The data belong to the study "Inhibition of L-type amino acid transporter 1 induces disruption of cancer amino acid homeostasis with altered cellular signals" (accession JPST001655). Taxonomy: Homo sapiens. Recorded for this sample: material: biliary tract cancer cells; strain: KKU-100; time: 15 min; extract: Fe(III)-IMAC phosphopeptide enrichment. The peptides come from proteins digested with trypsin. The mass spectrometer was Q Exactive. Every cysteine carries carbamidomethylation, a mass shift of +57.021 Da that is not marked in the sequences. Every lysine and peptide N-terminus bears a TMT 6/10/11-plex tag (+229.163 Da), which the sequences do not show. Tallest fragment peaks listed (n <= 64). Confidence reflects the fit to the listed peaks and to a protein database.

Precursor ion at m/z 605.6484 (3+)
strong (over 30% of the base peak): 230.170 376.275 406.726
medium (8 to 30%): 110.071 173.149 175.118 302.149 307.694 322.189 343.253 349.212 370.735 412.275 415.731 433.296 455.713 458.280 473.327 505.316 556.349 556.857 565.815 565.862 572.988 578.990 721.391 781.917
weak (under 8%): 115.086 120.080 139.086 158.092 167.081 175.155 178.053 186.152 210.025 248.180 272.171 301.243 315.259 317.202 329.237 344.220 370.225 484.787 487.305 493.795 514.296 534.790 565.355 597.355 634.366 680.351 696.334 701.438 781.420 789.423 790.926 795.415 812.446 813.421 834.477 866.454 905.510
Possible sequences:
1) IDRT[+79.9663]DAISEEK	99%
Elemental formula: C68[13C]8H130N17[15N]2O29P
Precursor error: +0.3 ppm
Bond coverage: 8 of 10
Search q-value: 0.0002
From protein: Small COPII coat GTPase SAR1A (SAR1A, Q9NR31)
Residues: 136-146
Taxon: Homo sapiens
Order taken from the database: T4-D5, S8-E9
Explained peaks: 230.170: whole tag; 307.694: b3²⁺; 315.259: a1; 343.253: b1; 349.212: b4-H3PO4²⁺; 376.275: y1; 406.726: b5-H3PO4²⁺; 455.713: b5²⁺; 458.280: b2; 487.305: y2-H2O; 505.316: y2; 572.988: precursor-H3PO4³⁺; 597.355: b3-NH3; 721.391: y4; 812.446: b5-H3PO4; 834.477: y5; 905.510: y6